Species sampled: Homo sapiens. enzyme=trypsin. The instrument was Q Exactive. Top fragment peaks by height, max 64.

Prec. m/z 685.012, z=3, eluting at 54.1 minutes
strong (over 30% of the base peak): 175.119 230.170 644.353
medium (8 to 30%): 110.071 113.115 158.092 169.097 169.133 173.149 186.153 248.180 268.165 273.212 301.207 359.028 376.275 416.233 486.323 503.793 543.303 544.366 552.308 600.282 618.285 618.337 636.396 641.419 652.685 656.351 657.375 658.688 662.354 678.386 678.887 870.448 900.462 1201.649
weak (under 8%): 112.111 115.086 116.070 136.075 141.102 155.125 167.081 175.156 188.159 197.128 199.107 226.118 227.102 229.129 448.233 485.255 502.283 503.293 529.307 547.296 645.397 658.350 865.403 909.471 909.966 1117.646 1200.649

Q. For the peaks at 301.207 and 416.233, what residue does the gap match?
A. The gap equals 115.026 and corresponds to aspartate (D), which has a residue mass of 115.027.

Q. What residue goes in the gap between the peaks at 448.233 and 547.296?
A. For a gap of 99.063, the match is valine (V), with residue mass 99.068.

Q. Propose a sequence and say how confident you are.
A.
  (tmt)-ADS(ph)DGAK(tmt)PEPVAMAR - 99%

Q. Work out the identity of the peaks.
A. 158.092 y(1)-17, 175.119 y(1), 229.129 y(2)-17, 230.170 tag ion, 268.165 int(PVA), 273.212 a(1), 301.207 b(1), 416.233 b(2), 448.233 y(4), 485.255 b(3)-98, 486.323 int(GAK(tmt)), 543.303 b(7)-98^2+, 547.296 y(5), 600.282 b(4)-98, 644.353 y(6), 656.351 b(9)-98^2+, 678.386 y(11)^2+, 678.887 y(11)^2+ iso1, 870.448 y(8)